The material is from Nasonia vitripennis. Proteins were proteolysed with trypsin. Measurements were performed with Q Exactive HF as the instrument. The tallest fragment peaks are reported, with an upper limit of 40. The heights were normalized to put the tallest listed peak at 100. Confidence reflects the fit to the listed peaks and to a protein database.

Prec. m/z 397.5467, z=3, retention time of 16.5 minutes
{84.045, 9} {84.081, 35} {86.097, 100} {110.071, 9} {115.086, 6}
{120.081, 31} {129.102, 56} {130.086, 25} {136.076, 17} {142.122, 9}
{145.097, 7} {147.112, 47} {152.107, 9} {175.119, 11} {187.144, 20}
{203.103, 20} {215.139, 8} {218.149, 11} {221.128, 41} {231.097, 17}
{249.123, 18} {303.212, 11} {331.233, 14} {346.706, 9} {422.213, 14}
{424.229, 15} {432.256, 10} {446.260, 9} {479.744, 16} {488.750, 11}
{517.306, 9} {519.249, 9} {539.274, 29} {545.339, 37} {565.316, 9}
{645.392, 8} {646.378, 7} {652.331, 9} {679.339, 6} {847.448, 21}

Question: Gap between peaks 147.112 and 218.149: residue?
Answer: Gap of 71.037 observed, consistent with residue mass 71.037 for alanine (A).

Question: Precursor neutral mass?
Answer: Neutral mass = 3 × (m/z − 1.00728) = 1189.618 Da.

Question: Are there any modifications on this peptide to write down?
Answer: No, nothing to report.

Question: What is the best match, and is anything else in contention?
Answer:
1) LTESDKADLAK (0.99)

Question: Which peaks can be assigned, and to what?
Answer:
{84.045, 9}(imm(E-H2O)) {84.081, 35}(imm(K-NH3)) {86.097, 100}(imm(L/I)) {110.071, 9}(?) {115.086, 6}(?)
{120.081, 31}(?) {129.102, 56}(y_1-H2O) {130.086, 25}(y_1-NH3) {136.076, 17}(?) {142.122, 9}(?)
{145.097, 7}(?) {147.112, 47}(y_1) {152.107, 9}(?) {175.119, 11}(?) {187.144, 20}(a_2)
{203.103, 20}(TE-CO internal) {215.139, 8}(b_2) {218.149, 11}(y_2) {221.128, 41}(?) {231.097, 17}(TE internal)
{249.123, 18}(?) {303.212, 11}(?) {331.233, 14}(y_3) {346.706, 9}(?) {422.213, 14}(?)
{424.229, 15}(y_8²⁺) {432.256, 10}(?) {446.260, 9}(y_4) {479.744, 16}(y_9-H2O²⁺) {488.750, 11}(y_9²⁺)
{517.306, 9}(?) {519.249, 9}(?) {539.274, 29}(y_10²⁺) {545.339, 37}(?) {565.316, 9}(?)
{645.392, 8}(y_6) {646.378, 7}(?) {652.331, 9}(?) {679.339, 6}(?) {847.448, 21}(y_8)

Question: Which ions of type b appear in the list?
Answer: b2.

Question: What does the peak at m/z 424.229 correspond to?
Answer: m/z 424.229 is identified as y_8²⁺, representing the last 8 residues (SDKADLAK), charge 2+.